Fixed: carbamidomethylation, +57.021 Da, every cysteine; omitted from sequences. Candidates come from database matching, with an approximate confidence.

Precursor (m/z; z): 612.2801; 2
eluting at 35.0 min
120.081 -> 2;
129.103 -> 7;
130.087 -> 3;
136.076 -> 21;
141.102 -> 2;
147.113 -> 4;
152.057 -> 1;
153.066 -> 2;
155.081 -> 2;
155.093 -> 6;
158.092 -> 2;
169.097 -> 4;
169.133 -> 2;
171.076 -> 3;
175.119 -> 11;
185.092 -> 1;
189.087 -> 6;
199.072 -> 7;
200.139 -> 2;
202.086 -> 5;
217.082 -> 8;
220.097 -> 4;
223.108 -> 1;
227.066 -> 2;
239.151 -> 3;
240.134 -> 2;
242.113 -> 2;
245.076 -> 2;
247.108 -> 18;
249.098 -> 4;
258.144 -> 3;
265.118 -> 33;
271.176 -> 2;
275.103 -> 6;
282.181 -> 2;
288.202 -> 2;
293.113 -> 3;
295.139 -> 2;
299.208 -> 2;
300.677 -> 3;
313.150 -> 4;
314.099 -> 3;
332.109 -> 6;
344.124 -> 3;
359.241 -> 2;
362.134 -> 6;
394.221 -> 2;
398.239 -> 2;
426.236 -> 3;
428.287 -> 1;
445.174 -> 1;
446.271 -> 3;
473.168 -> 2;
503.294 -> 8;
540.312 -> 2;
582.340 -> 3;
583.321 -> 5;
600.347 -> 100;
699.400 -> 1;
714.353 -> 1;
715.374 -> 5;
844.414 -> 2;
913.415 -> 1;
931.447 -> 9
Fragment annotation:
* 175.119 = y1
* 288.202 = y2
* 359.241 = y3
* 446.271 = y4
* 503.294 = y5
* 600.347 = y6
* 300.677 = y6++
* 715.374 = y7
* 844.414 = y8
* 931.447 = y9
* 293.113 = b2
* 158.092 = y1-NH3
* 271.176 = y2-NH3
* 582.340 = y6-H2O
* 583.321 = y6-NH3
* 275.103 = b2-H2O
* 362.134 = b3-H2O
* 265.118 = a2
* 155.081 = int(PG)
* 189.087 = int(SE-CO)
* 199.072 = int(SE-H2O)
* 217.082 = int(SE)
* 227.066 = int(ED-H2O)
* 242.113 = int(PGS)
* 245.076 = int(ED)
* 313.150 = int(PGSA)
* 314.099 = int(SED-H2O)
* 332.109 = int(SED)
* 426.236 = int(PGSAL)
* 136.076 = Imm-Y
Top candidate: EYSEDPGSALR, near certain
Molecular formula: C51H78N14O21
Monoisotopic mass: 1222.5466 Da
Matched intensity: 72%
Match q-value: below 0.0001
Taxon: Proteus mirabilis
Precursor neutral mass: 1222.546 Da
Residues whose order the peaks leave open: E1-Y2

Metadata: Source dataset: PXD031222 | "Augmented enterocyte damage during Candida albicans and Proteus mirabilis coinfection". Species listed for the study: Candida albicans and Proteus mirabilis HI4320. The sample: strain: HI4320; medium: KBM cell culture medium; treatment: none (unconditioned medium); time: 5 h. Proteolytic enzyme: trypsin. Measurements were performed with Q Exactive HF as the instrument.